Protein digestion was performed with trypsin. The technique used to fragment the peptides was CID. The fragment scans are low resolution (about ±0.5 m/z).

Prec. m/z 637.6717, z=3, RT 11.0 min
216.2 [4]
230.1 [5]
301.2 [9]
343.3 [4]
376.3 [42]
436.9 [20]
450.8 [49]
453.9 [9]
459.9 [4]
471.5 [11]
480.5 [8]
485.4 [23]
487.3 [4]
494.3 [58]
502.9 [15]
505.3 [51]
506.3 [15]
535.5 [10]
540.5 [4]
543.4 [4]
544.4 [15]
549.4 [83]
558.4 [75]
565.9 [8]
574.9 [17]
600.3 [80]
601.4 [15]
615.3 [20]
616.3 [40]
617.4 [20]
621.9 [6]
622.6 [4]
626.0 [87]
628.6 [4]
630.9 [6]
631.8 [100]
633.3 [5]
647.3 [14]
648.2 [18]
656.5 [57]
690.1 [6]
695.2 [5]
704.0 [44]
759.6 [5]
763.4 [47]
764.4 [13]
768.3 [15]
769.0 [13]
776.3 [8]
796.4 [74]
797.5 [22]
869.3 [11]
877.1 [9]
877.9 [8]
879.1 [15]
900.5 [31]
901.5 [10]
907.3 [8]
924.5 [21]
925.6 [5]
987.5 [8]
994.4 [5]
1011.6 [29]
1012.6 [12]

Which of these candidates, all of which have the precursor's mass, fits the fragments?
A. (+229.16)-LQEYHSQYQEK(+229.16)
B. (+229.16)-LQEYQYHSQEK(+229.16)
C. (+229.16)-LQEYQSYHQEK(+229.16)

A. How many b and y ions match? 19 for A, 11 for B and 11 for C.

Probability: 0.99
Fragment matches: 343.3: b1+; 376.3: y1+; 450.8: b5++; 453.9: y5-H2O++; 485.4: b6-H2O++; 487.3: y2-H2O+; 494.3: b6++; 505.3: y2+; 549.4: b7-H2O++; 558.4: b7++; 565.9: y7-H2O++; 574.9: y7++; 600.3: b3+; 601.4: b3+ M+1; 615.3: y3-H2O+; 630.9: b8-H2O++; 631.8: parent-H2O+++; 633.3: y3+; 647.3: y8-H2O++; 656.5: y8++; 704.0: b9++; 763.4: b4+; 764.4: b4+ M+1; 768.3: b10++; 796.4: y4+; 797.5: y4+ M+1; 900.5: b5+; 901.5: b5+ M+1; 924.5: y5+; 925.6: y5+ M+1; 987.5: b6+; 1011.6: y6+; 1012.6: y6+ M+1